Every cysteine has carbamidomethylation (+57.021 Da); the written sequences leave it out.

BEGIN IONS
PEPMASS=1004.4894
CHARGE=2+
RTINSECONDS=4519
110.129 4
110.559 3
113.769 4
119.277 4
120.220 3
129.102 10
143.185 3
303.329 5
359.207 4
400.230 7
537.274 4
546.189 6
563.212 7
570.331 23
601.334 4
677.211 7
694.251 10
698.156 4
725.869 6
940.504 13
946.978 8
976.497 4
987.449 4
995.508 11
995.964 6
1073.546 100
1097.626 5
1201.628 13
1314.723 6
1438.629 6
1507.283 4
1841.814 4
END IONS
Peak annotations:
400.23 → y3
537.27 → y10++
546.19 → b5-NH3
563.21 → b5
570.33 → y5
601.33 → y11++
677.21 → b6-NH3
694.25 → b6
946.98 → y17++
976.50 → y9
995.96 → precursor-NH3++
1073.55 → y10
1201.63 → y11
1314.72 → y12
1438.63 → b13
Potential peptides: {"DGNEFMLKPPHGDGLPQR": "90%"}
Modifications: none
Chemical formula: C87H134N26O27S
Precursor mass error: +0.5 ppm
Explained intensity: 69%
Measured neutral mass: 2006.964 Da
Order not shown by the fragments: G2-F5, P10-D13, G14-L15, P16-R18

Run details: Digestion enzyme: trypsin. Fragmentation by HCD.